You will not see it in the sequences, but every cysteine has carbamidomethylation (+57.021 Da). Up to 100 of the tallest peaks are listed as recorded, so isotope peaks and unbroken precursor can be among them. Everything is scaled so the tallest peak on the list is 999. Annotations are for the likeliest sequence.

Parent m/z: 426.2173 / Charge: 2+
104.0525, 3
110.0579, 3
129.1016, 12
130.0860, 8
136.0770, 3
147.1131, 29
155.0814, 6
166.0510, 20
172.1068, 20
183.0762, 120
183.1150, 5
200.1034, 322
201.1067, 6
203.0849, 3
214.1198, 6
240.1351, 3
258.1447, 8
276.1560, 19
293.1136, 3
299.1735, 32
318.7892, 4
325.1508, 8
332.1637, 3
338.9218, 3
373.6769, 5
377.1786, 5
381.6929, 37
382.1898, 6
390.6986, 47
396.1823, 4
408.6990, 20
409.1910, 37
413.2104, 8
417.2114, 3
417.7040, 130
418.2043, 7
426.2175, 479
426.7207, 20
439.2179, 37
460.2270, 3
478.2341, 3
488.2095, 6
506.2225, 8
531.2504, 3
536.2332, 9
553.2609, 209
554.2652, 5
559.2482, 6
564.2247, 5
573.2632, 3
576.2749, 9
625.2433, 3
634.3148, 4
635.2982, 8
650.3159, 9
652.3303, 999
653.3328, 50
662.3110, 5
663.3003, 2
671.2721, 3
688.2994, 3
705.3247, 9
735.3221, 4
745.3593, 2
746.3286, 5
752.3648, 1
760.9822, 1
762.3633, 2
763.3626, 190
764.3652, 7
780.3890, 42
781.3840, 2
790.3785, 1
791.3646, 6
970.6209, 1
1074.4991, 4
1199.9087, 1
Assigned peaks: 147.11 (y1), 276.16 (y2), 439.22 (y3), 553.26 (y4), 652.33 (y5), 780.39 (y6), 390.70 (y6++), 200.10 (b2), 299.17 (b3), 413.21 (b4), 576.27 (b5), 705.32 (b6), 129.10 (y1-H2O), 130.09 (y1-NH3), 258.14 (y2-H2O), 536.23 (y4-NH3), 634.31 (y5-H2O), 635.30 (y5-NH3), 763.36 (y6-NH3), 381.69 (y6-H2O++), 382.19 (y6-NH3++), 183.08 (b2-NH3), 559.25 (b5-NH3), 688.30 (b6-NH3), 172.11 (a2), 417.21 (parent-H2O++), 417.70 (parent-NH3++), 426.22 (parent++), 214.12 (internal-VN), 293.11 (internal-YE), 506.22 (internal-VNYE), 136.08 (imm Y), 201.11 (b2 isotope), 418.20 (parent-NH3++ isotope), 426.72 (parent++ isotope), 554.27 (y4 isotope), 653.33 (y5 isotope), 764.37 (y6-NH3 isotope)
Matches:
1. AQVNYEK	almost certain
PTMs: none
Mass error: +1.8 ppm
Backbone bonds with an ion: 6 of 6
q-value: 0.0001
Measured neutral mass: 850.420 Da

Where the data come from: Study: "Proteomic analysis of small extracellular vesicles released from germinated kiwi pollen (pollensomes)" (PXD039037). Species: Actinidia chinensis. Conditions of this sample: material: extracellular vesicles from pollen; treatment: germinated pollen; medium: germination medium (10% sucrose, boric acid, calcium nitrate). Proteins were cut into peptides with trypsin. Analysis was carried out on TripleTOF 6600.